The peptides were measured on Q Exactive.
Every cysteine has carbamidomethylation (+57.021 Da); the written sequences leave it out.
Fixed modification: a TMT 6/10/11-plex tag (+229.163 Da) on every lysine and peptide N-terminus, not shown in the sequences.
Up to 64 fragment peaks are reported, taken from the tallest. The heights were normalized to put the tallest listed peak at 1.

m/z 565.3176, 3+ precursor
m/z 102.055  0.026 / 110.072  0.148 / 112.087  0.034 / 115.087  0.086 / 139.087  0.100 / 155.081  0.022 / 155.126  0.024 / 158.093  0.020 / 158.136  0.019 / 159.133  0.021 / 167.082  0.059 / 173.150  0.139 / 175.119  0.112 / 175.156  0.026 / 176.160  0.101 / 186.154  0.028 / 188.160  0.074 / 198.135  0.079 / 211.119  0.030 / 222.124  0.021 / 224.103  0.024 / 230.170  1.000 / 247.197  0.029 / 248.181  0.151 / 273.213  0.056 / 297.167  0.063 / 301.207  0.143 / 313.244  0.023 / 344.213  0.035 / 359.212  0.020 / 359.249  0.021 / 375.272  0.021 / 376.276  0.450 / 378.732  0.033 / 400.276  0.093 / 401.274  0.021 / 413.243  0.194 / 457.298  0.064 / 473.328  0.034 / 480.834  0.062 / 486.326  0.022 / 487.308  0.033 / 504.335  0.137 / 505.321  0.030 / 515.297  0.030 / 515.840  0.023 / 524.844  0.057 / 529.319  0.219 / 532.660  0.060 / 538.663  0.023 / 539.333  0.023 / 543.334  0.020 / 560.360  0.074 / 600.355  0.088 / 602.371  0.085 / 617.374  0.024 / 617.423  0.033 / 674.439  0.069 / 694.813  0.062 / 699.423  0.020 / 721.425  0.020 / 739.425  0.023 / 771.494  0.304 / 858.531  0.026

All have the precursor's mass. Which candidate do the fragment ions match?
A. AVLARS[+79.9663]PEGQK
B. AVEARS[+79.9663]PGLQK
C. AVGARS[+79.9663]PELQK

B, AVEARS[+79.9663]PGLQK.

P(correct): 0.99
Assignments: {"376.276": "y1", "504.335": "y2", "617.423": "y3", "674.439": "y4", "771.494": "y5", "301.207": "b1", "400.276": "b2", "529.319": "b3", "600.355": "b4", "378.732": "b5(2+)", "359.249": "y1-NH3", "486.326": "y2-H2O", "487.308": "y2-NH3", "739.425": "b5-NH3", "413.243": "b6-H3PO4(2+)", "273.213": "a1", "532.660": "prec-H3PO4(3+)", "102.055": "immonium E", "112.087": "immonium R-NH3", "230.170": "whole tag", "401.274": "b2 M+1"}